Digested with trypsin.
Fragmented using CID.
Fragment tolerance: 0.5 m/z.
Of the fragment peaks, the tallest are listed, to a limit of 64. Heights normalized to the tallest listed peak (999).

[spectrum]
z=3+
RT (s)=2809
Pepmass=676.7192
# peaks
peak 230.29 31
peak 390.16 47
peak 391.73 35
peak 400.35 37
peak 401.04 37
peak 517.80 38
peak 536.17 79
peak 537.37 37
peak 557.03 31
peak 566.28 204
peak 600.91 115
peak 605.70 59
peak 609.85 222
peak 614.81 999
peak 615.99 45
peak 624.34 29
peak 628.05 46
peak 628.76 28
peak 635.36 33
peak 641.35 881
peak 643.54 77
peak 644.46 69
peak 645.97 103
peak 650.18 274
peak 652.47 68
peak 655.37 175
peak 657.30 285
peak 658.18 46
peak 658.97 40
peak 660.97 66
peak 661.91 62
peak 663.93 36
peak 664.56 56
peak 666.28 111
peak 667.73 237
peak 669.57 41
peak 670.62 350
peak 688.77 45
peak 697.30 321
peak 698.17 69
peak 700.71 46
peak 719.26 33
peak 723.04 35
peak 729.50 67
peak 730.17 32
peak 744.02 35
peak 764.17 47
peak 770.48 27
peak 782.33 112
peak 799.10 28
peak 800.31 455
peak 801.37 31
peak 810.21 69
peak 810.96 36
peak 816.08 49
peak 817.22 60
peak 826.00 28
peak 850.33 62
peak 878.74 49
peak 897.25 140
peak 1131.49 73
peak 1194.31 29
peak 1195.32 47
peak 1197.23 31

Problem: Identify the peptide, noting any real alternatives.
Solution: (tmt)-VAVETAPPHSLPVTGAPR, probability 99%

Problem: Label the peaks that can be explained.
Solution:
y10(2+) 517.80
y11(2+) or b9(2+) 566.28
b10-18(2+) 600.91
b10(2+) 609.85
y12(2+) 614.81
y13-18(2+) 641.35
y13(2+) 650.18
b11-18(2+) 657.30
b11(2+) 666.28
parent-18(3+) 670.62
y7 697.30
y7 M+1 698.17
y14(2+) 700.71
b6-18 782.33
b6 800.31
b6 M+1 801.37
y8 810.21
y17(2+) 850.33
y9 or b7 897.25

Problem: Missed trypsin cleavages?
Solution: It has none.

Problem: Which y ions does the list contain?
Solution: y7, y8, y10, y12, y13, y14 and y17.